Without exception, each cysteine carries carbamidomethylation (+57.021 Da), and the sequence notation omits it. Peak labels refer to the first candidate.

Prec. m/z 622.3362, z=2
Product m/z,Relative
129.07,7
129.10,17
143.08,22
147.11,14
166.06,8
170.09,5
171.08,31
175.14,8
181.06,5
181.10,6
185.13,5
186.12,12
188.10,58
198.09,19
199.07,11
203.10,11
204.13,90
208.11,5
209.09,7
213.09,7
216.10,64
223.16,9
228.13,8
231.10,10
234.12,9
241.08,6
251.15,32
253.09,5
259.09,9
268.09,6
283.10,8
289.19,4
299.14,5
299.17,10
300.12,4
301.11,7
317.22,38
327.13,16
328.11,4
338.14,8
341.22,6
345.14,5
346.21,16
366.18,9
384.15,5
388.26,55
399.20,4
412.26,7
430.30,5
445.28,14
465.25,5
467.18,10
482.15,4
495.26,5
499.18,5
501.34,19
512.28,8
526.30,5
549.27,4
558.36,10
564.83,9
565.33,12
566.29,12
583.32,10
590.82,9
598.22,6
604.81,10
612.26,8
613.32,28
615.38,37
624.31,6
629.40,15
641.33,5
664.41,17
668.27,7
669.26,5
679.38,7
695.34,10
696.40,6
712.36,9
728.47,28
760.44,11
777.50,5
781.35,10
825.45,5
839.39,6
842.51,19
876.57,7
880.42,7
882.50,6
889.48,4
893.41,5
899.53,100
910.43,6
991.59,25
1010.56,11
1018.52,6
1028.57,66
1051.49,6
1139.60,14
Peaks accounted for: y9 899.53; y2 204.13; y10 1028.57; b2 216.10; a2 188.10; y4 388.26; y3 317.22; y6 615.38; y7 728.47; y8 842.51; b2-H2O 198.09; y5 501.34; y1-H2O 129.10; b3-H2O 327.13; y1 147.11; y2-H2O 186.12; b2-NH3 199.07; internal TE-CO 203.10; y10-H2O 1010.56; internal TE 231.10; internal NIA 299.17; internal NL 228.13; internal EGN-H2O 283.10; b6-NH3 612.26; internal EGN 301.11; internal TE-H2O 213.09; internal LNIA 412.26; b9-NH3 910.43; b8-NH3 839.39; y9-NH3 882.50; internal LNI 341.22; b3 345.14; b5-NH3 499.18; b4-H2O 384.15; internal IA 185.13; b3-NH3 328.11; internal GNLN 399.20
Top hit: NTEGNLNIAIGK
Certainty: 99%
Mods: none
Elemental formula: C52H90N16O19
Calculated mass: 1242.6568 Da
Precursor mass error: +0.8 ppm
Explained intensity: 58%
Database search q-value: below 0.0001
Source protein: Uncharacterized protein (Fjoh_2060, A5FI84)
Order not shown by the fragments: N1-T2

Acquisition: The specimen is from Flavobacterium johnsoniae UW101. Experimental condition: strain: UW101; extract: SDS-PAGE gel bands, trypsin digest. The digest was prepared with trypsin. Spectra were acquired on Orbitrap Fusion Lumos.